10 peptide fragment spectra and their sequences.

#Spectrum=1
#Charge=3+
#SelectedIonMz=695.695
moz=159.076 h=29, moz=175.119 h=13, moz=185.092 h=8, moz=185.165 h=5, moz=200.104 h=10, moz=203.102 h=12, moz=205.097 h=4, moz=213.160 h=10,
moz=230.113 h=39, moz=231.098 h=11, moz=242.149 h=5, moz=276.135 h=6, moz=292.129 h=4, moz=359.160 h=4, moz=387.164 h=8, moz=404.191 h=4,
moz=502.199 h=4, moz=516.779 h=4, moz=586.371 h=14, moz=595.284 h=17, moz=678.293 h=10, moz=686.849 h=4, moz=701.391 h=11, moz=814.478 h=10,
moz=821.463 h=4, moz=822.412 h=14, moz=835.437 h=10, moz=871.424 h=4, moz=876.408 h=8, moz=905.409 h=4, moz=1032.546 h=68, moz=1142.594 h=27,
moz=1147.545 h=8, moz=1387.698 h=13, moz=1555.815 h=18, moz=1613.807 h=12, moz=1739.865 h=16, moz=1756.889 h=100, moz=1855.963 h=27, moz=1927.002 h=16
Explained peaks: 1756.889: y16; 230.113: b3; 159.076: b2; 1855.963: y17; 1555.815: y14; 1739.865: y16-NH3; 1927.002: y18; 586.371: y5; 175.119: y1; 701.391: y6; 814.478: y7; 200.104: internal QA; 835.437: y15^2; 387.164: internal SNGQ; 242.149: internal IQ
Putative peptide: SAAVSNGQQADNKLDGIQIR
Confidence: probable, 90%

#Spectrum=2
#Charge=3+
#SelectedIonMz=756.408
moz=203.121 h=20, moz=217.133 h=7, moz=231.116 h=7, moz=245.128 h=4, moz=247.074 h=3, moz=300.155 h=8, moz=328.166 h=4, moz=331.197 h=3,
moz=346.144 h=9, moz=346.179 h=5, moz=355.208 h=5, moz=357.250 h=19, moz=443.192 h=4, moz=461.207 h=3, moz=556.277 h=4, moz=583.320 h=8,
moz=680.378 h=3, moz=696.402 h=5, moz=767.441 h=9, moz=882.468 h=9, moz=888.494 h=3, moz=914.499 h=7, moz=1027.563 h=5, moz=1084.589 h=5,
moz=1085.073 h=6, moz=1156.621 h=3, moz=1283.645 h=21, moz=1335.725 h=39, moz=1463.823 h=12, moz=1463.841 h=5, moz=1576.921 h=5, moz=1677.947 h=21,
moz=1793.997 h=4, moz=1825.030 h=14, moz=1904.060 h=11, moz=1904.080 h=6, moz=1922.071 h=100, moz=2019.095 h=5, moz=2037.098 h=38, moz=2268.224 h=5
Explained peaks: 1922.071: y17; 1335.725: y12; 2037.098: y18; 1677.947: y15; 203.121: a2; 1825.030: y16; 1463.823: y13; 1904.060: y17-H2O; 882.468: y8; 767.441: y7; 346.144: b3; 300.155: internal DAI; 583.320: y5; 217.133: internal PF-CO; 231.116: b2; 355.208: y3; 2019.095: y18-H2O; 346.179: internal PFT; 696.402: y6; 1576.921: y14; 443.192: b4; 245.128: internal PF; 328.166: internal PFT-H2O; 247.074: internal MD; 461.207: internal DPFT
Putative peptide: VMDPFTIKPLDKDAIVEHAK
Confidence: confident, 99%

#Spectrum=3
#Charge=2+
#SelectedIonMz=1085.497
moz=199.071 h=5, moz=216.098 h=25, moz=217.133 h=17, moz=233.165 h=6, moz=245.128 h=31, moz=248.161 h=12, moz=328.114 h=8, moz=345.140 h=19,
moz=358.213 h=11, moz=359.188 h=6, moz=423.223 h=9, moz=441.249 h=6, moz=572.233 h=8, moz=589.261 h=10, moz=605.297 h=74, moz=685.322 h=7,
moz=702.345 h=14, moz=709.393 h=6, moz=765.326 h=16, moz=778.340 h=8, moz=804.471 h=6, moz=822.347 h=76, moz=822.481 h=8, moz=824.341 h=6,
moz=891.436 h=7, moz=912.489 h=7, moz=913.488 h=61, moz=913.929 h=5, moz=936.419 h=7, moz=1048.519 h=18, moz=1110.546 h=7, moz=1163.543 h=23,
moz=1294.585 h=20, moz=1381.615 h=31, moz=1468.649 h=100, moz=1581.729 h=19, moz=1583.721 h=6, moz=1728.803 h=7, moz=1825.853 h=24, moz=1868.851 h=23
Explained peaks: 1468.649: y13; 822.347: y7; 605.297: y5; 1381.615: y12; 245.128: internal PF; 216.098: b2; 1825.853: y16; 1163.543: y10; 1294.585: y11; 345.140: b3; 1581.729: y14; 1048.519: y9; 217.133: internal PF-CO; 765.326: y6; 702.345: b6; 248.161: y2; 358.213: internal PFI; 589.261: b5; 572.233: b5-NH3; 328.114: b3-NH3; 685.322: b6-NH3; 1728.803: y15; 359.188: y3-H2O; 199.071: b2-NH3
Putative peptide: TNEPFISSMDLIGC(cam)PMETK
Confidence: confident, 99%

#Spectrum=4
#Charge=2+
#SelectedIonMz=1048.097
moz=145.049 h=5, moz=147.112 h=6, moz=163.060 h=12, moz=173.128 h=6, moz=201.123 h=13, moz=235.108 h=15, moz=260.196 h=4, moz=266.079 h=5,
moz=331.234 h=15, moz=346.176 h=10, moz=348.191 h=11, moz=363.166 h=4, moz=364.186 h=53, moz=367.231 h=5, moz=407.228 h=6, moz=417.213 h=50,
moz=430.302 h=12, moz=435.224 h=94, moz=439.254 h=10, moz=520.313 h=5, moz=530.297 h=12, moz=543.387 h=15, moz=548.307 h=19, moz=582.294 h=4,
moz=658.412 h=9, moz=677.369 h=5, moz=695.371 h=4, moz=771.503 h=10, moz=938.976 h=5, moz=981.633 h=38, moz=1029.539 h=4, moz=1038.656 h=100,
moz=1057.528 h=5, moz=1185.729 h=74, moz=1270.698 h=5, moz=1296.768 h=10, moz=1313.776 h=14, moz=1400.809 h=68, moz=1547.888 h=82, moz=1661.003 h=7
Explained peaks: 1038.656: y10; 435.224: b4; 1547.888: y14; 1185.729: y11; 1400.809: y13; 364.186: b3; 417.213: b4-H2O; 981.633: y9; 548.307: b5; 331.234: y3; 543.387: y5; 235.108: internal YA; 1313.776: y12; 201.123: b2; 530.297: b5-H2O; 430.302: y4; 348.191: internal LYA; 346.176: b3-H2O; 771.503: y7; 439.254: internal PILD; 1296.768: y12-NH3; 658.412: y6; 407.228: a4; 173.128: a2; 147.112: y1; 1057.528: b9; 677.369: b6-H2O; 520.313: a5; 1029.539: a9; 260.196: y2; 363.166: internal FSQ; 695.371: b6
Putative peptide: SLYAIFSQFGPILDIVALK
Confidence: confident, 99%

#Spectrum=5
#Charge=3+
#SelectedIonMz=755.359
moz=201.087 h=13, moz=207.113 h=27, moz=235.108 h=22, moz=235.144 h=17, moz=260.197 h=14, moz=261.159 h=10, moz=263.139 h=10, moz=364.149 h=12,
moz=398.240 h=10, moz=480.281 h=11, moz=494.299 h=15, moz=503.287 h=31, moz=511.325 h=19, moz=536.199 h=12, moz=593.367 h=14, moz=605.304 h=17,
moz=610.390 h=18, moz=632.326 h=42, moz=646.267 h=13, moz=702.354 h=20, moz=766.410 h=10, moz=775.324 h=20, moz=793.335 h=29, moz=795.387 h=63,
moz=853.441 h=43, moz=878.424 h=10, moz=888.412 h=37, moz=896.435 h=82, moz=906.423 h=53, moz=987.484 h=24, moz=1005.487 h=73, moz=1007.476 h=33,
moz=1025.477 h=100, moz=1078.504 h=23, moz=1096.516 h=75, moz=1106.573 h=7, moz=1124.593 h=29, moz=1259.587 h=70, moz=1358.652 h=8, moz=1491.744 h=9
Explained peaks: 1025.477: y8; 896.435: y7; 1096.516: y9; 1005.487: b9; 1259.587: y10; 795.387: y6; 906.423: b8; 632.326: y5; 888.412: b8-H2O; 1007.476: y8-H2O; 503.287: y4; 793.335: b7; 207.113: internal YA-CO; 987.484: b9-H2O; 1078.504: y9-H2O; 235.108: internal YA; 775.324: b7-H2O; 235.144: internal VY-CO; 260.197: y2; 646.267: b6; 201.087: internal AE; 364.149: internal YAE; 536.199: internal YENE; 263.139: internal VY; 261.159: internal FI; 878.424: y7-H2O; 1358.652: y11
Putative peptide: EKSEGDFIVYAETYENEIK
Confidence: confident, 99%

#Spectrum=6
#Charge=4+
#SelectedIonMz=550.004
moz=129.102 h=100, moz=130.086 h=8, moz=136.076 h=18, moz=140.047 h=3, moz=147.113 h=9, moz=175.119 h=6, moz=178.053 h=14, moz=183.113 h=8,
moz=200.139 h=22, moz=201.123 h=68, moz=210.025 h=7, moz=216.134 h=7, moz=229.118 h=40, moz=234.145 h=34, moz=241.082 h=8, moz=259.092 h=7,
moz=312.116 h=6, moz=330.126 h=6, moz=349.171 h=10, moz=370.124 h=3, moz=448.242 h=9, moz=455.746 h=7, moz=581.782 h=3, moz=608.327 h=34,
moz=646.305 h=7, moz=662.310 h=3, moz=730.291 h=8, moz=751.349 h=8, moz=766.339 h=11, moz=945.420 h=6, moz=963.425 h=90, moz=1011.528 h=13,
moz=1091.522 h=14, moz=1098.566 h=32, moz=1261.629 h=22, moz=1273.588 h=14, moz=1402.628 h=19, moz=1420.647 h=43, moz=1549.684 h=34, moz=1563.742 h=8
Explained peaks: 608.327: y5; 1098.566: y10; 1261.629: y11; 136.076: imm Y; 1011.528: y9; 1563.742: y14; 455.746: y8^2; 175.119: y1
Putative peptide: DSQMTASSQYSTSSKPQHAR
Confidence: probable, 90%

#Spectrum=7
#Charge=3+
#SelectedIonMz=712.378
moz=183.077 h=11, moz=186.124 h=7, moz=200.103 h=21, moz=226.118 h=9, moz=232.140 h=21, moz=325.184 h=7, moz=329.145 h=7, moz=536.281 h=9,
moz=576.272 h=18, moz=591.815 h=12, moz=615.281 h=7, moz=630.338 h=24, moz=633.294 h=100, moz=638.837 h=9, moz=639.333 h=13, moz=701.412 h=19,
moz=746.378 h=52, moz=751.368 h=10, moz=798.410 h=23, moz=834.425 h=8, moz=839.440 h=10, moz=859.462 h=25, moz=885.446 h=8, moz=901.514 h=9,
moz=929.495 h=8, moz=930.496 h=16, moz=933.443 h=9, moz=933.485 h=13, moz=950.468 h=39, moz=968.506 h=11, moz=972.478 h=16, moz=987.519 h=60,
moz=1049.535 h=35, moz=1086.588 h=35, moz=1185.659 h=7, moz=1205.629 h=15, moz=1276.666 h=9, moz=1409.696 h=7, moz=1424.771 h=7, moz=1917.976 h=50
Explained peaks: 633.294: y6; 987.519: y10; 746.378: y7; 950.468: b9; 1049.535: b10; 1086.588: y11; 859.462: y8; 232.140: y2; 200.103: b2; 576.272: y5; 930.496: y9; 1205.629: b12; 639.333: b13^2 M+1; 183.077: b2-NH3; 968.506: y19^2; 933.443: b9-NH3; 1276.666: b13; 638.837: b13^2; 536.281: internal PNPQV; 226.118: internal PQ; 329.145: b3; 1185.659: y12; 325.184: internal PQV; 615.281: y6-H2O; 186.124: internal GK
Putative peptide: AQEGKPNPQVVGALLGTQDGR
Confidence: confident, 99%

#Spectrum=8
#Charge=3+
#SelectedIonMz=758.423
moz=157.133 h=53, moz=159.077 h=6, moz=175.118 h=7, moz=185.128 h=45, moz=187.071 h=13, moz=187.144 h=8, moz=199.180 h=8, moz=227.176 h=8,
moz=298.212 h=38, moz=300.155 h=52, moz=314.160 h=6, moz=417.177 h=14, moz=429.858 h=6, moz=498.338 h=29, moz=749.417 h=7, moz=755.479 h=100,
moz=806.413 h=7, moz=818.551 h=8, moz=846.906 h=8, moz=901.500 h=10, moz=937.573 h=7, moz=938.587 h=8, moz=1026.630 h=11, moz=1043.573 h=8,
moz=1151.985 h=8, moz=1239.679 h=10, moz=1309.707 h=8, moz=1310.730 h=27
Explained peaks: 755.479: y7; 157.133: internal AL-CO; 300.155: b3; 185.128: internal AL; 298.212: internal LLA; 498.338: y4; 187.071: b2; 1026.630: y10; 199.180: internal LL-CO; 227.176: internal LL; 937.573: y9-H2O; 175.118: y1; 159.077: a2
Putative peptide: DALVDSLFC(cam)LLASLGTVPIIR
Confidence: probable, 90%

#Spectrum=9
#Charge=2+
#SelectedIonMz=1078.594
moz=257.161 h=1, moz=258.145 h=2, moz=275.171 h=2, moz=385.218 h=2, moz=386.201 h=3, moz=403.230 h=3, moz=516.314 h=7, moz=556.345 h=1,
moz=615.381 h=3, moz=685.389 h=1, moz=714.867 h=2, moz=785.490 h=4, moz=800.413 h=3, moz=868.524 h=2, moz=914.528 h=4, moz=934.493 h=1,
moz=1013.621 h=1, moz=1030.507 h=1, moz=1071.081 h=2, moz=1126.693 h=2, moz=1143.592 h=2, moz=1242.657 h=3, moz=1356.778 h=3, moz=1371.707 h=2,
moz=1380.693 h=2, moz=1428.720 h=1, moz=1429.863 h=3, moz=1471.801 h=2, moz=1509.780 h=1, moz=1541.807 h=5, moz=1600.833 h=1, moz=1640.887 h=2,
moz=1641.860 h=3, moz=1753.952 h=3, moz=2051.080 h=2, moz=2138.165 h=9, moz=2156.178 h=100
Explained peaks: 2156.178: prec; 516.314: y4; 1541.807: b15; 785.490: y7; 914.528: y8; 800.413: b8; 1753.952: b17; 1356.778: y12; 1242.657: b12; 615.381: y5; 386.201: y3-NH3; 403.230: y3; 258.145: y2-NH3; 385.218: y3-H2O; 275.171: y2; 1471.801: y13; 1126.693: y10; 1371.707: b13; 1143.592: b11; 1640.887: b16; 714.867: b14^2; 556.345: b6; 1600.833: y14; 257.161: y2-H2O; 1428.720: b14; 1030.507: b10; 685.389: b7
Putative peptide: KLGGTVEDTELVEGLVLQQK
Confidence: confident, 99%

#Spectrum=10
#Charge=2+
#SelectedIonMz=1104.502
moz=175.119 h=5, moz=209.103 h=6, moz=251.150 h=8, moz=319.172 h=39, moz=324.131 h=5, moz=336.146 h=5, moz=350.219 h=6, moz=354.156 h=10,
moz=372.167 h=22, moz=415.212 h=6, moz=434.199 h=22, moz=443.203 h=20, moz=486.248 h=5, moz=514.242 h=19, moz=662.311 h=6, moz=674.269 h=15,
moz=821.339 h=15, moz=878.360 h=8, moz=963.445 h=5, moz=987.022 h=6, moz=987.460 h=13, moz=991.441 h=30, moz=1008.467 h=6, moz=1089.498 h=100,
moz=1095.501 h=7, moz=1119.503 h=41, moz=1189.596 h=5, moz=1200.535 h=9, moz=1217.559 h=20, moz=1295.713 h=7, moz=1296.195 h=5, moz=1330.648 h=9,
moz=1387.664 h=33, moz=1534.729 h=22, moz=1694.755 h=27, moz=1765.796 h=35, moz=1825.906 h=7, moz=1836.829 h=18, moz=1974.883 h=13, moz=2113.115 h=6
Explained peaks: 1089.498: y10; 1119.503: b10; 319.172: y3; 1765.796: y16; 1387.664: y13; 991.441: b9; 1694.755: y15; 1534.729: y14; 372.167: b3; 434.199: y4; 1217.559: y11; 443.203: b4; 514.242: b5; 1836.829: y17; 674.269: b6; 821.339: b7; 354.156: b3-H2O; 1200.535: y11-NH3; 1330.648: y12; 878.360: b8; 1095.501: prec-H2O^2; 209.103: internal HA; 662.311: y6; 415.212: a4; 963.445: a9; 175.119: y1; 486.248: a5
Putative peptide: FSHAAC(cam)FGLQPGC(cam)LLDDGSR
Confidence: confident, 99%

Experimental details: The origin of the sample is Nematostella vectensis. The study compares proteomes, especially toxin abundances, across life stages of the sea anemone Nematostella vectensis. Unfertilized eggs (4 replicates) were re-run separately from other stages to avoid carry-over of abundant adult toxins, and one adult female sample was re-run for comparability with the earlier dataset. Protease for the digest: trypsin. Spectra from Q Exactive. Fragments with a clear isotope pattern were recalculated as singly charged ions.